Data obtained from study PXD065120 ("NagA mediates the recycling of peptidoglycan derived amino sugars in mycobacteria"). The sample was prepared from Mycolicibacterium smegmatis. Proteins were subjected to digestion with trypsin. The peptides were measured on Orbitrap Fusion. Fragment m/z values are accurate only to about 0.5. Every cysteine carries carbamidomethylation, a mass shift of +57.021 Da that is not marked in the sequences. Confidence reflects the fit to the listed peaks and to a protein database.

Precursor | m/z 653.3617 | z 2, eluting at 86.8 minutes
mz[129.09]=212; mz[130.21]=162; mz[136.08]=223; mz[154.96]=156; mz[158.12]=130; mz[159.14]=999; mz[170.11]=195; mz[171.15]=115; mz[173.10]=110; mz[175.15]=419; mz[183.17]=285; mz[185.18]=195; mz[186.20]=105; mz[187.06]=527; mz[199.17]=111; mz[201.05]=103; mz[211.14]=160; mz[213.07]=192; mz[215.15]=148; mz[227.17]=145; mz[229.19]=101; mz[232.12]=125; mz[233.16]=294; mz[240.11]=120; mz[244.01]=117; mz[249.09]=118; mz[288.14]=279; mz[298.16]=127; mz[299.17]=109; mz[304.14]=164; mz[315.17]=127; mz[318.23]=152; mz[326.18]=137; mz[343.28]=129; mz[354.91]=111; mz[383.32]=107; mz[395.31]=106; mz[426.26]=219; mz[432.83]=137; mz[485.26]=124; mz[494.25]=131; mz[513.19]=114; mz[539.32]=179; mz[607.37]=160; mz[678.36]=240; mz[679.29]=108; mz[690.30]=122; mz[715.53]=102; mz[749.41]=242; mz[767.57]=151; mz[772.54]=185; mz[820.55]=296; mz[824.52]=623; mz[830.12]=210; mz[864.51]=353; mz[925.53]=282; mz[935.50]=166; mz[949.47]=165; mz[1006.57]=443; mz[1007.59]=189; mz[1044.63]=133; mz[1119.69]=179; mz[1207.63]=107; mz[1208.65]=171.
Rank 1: SVLGEAAAIVYGR (prob. 99%)
Modifications: none
Molecular formula: C58H96N16O18
Calculated mass: 1304.7089 Da
Error: -0.0 ppm
Share of listed intensity explained: 40%
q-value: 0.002
Source protein: UDP-N-acetylmuramoyl-L-alanyl-D-glutamate--2,6-diaminopimelate ligase (murE, A0R021)
Neutral mass: 1304.709 Da
Fragment ions:
a2	159.14
b2	187.06
y10	1006.57
y1	175.15
y8	820.55
y7	749.41
y6	678.36
immonium Y	136.08
y10 M+1	1007.59
y11	1119.69
b6-H2O	539.32
y9	949.47
y5	607.37
y2-NH3	215.15
y4	494.25
y1-NH3	158.12
y2	232.12
y6 M+1	679.29
y3	395.31